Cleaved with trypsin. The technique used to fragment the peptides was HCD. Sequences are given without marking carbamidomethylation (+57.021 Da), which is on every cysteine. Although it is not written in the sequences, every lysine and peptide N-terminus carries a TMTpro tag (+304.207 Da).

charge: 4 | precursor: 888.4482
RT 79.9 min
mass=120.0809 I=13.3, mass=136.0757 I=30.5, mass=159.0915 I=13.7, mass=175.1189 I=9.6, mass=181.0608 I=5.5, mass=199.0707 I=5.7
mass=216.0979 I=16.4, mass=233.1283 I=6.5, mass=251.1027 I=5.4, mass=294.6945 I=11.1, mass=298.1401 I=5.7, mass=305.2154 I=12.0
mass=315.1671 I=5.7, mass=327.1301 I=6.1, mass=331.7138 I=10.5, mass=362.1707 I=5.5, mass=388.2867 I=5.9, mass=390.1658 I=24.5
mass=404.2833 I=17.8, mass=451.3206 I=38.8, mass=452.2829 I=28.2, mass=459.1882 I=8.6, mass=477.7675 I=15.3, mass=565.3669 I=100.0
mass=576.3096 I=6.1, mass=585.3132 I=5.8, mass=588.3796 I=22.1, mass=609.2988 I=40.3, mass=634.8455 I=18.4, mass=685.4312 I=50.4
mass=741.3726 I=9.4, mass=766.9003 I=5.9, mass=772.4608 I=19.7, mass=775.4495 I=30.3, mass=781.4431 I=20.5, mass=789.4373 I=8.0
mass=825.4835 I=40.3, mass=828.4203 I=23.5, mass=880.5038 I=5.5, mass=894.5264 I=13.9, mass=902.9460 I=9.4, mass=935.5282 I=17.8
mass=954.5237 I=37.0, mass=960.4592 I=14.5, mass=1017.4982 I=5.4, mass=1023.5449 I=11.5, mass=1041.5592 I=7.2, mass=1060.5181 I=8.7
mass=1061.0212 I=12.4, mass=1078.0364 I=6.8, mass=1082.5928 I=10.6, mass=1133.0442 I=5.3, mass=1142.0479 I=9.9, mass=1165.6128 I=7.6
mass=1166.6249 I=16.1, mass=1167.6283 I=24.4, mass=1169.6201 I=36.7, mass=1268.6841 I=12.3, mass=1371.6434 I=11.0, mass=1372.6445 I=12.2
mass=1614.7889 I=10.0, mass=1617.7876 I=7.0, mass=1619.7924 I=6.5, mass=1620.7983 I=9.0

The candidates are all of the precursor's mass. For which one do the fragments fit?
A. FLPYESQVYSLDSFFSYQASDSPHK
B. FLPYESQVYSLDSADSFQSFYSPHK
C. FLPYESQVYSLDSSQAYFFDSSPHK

The answer is B. Match counts for b and y ions: 16 for A, 19 for B and 17 for C.

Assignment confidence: 99%
Explained peaks:
120.0809  immonium F
136.0757  immonium Y
216.0979  int(SQ)
251.1027  int(YS)
294.6945  y2^2+
305.2154  intact tag
315.1671  int(SQV)
390.1658  int(PYE)
451.3206  y1
452.2829  b1
565.3669  b2
576.3096  y7-H2O^2+
585.3132  y7^2+
588.3796  y2
685.4312  y3
772.4608  y4
825.4835  b4
902.9460  y13^2+
935.5282  y5
954.5237  b5
960.4592  y14^2+
1023.5449  b6-H2O
1041.5592  b6
1060.5181  y16^2+
1061.0212  y16^2+ isotope
1082.5928  y6
1133.0442  y17-H2O^2+
1142.0479  y17^2+
1169.6201  b7
1268.6841  b8